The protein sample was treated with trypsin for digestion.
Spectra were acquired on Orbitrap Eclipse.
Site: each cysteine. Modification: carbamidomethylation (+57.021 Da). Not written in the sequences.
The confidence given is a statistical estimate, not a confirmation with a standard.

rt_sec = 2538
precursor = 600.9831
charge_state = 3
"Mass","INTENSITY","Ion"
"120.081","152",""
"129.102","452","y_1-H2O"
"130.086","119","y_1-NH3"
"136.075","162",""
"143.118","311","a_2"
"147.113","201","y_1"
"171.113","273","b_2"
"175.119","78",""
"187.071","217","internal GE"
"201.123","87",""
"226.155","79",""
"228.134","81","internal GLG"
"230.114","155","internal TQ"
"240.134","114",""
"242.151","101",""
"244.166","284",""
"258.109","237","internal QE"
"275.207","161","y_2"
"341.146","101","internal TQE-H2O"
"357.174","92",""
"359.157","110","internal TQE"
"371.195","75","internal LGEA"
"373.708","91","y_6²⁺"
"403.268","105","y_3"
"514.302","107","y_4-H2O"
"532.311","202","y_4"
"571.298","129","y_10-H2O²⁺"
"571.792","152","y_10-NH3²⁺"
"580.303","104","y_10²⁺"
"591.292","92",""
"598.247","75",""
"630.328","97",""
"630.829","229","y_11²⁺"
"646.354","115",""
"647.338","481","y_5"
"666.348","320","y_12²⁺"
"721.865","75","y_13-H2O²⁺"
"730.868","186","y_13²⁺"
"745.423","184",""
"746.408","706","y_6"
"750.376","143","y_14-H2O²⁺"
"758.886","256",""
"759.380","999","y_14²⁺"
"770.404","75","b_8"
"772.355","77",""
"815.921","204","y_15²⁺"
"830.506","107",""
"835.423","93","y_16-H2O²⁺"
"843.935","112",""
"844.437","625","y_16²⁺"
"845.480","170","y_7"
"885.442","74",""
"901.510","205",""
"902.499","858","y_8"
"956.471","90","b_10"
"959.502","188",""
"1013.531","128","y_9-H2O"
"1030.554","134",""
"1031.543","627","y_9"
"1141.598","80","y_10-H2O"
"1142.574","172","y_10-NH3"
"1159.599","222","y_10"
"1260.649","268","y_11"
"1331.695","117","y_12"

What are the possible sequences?
LGLGEATQEGVVDQ[+0.9840]QKK [highly likely]

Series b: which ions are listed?
b2, b8 and b10.